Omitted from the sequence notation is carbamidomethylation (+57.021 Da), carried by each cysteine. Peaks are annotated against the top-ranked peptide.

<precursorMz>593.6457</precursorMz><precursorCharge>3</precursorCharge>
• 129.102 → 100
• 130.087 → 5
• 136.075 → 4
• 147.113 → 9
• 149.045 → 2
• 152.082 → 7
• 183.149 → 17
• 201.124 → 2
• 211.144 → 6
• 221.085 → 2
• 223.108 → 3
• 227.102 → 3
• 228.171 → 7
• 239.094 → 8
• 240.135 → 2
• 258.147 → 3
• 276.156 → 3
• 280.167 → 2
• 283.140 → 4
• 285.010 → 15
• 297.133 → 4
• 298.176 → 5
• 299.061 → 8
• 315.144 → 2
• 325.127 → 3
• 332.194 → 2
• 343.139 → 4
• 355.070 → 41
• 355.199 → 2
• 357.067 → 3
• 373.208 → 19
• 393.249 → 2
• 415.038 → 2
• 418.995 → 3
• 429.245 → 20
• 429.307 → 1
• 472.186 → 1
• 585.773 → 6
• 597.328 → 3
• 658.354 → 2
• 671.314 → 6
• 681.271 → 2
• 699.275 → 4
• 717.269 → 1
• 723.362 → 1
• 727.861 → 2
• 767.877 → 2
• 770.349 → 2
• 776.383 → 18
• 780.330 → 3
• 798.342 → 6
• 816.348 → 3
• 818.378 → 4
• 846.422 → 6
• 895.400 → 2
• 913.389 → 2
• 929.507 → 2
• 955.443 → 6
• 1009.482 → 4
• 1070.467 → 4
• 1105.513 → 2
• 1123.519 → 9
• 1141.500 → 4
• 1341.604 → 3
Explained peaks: 147.113 is y1 | 332.194 is y3 | 429.245 is y4 | 658.354 is y6 | 818.378 is y7 | 955.443 is y8 | 1070.467 is y9 | 1141.500 is y10 | 1341.604 is y12 | 671.314 is y12++ | 727.861 is y13++ | 776.383 is y14++ | 228.171 is b2 | 129.102 is y1-H2O | 130.087 is y1-NH3 | 258.147 is y2-NH3 | 767.877 is y14-NH3++ | 211.144 is b2-NH3 | 280.167 is internal-PIS-H2O | 283.140 is internal-QPG | 298.176 is internal-PIS | 597.328 is internal-PISLAD
ID: VKPISLADHCTQPGQK (secure)
Modified residues: only the fixed ones | Cleavages seen: 11 of 15 | Measured neutral mass: 1777.915 Da

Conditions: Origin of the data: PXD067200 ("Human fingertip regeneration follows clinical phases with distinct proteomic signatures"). Sample: Homo sapiens. Sample conditions: material: wound fluid; clinical group: fingertip amputation wound; treatment: silicone finger cap. The digesting enzyme was trypsin. The mass spectrometer was Q Exactive HF.